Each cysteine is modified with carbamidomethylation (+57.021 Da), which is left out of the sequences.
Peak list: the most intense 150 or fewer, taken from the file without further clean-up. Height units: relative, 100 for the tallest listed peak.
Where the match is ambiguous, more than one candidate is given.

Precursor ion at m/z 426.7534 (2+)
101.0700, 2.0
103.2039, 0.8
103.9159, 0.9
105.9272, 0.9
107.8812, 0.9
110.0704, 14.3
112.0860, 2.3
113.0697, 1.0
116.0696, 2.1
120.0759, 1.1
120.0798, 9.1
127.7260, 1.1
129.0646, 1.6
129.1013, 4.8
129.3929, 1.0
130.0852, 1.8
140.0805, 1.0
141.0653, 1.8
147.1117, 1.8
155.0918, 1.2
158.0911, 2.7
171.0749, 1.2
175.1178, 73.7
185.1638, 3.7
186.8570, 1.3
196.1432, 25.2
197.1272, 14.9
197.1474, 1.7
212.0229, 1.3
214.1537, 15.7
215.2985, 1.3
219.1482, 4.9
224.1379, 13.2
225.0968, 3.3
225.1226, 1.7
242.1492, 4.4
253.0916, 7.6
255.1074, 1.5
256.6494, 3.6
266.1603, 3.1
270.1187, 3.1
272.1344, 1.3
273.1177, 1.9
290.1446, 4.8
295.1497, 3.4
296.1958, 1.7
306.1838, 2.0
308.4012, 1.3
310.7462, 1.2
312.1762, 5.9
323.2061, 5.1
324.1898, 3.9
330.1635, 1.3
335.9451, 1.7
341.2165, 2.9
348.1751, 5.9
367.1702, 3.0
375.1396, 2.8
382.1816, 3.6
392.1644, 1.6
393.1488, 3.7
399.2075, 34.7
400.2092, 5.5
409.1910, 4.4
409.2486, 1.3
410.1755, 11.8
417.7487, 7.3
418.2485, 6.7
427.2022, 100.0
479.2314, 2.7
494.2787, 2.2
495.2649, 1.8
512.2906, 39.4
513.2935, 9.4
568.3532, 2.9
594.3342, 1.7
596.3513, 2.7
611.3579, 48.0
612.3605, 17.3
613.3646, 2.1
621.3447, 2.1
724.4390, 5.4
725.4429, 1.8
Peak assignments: 175.12 [y1+ +R], 312.18 [y2+ +H], 399.21 [y3+ +S], 512.29 [y4+ +L], 256.65 [y4++], 611.36 [y5+ +V], 306.18 [y5++], 724.44 [y6+ +L], 242.15 [b2+ +QL], 341.22 [b3+ +V], 158.09 [y1-NH3+], 295.15 [y2-NH3+], 382.18 [y3-NH3+], 494.28 [y4-H2O+], 495.26 [y4-NH3+], 594.33 [y5-NH3+], 224.14 [b2-H2O+], 225.12 [b2-NH3+], 323.21 [b3-H2O+], 324.19 [b3-NH3+], 101.07 [a1+], 214.15 [a2+], 417.75 [precursor-H2O++], 225.10 [internal SH], 110.07 [imm. H], 112.09 [imm. R-NH3], 400.21 [y3+ M+1], 418.25 [precursor-H2O++ M+1], 513.29 [y4+ M+1], 612.36 [y5+ M+1], 613.36 [y5+ M+2], 725.44 [y6+ M+1]
Rank 1: QLVLSHR (prob. 99%)
Modifications: none | Formula: C37H65N13O10 | Calculated mass: 851.4977 Da | Share of listed intensity explained: 57% | Cleavages seen: 6 of 6 | Organism: Flavobacterium johnsoniae | Measured neutral mass: 851.492 Da | Order not shown by the fragments: none

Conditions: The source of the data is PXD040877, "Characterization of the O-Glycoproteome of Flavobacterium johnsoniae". Biological source: Flavobacterium johnsoniae UW101. Experimental condition: strain: UW101; material: soluble fraction; extract: SDS-PAGE gel bands, trypsin digest. Proteins were proteolysed with trypsin. Instrument | Orbitrap Fusion Lumos.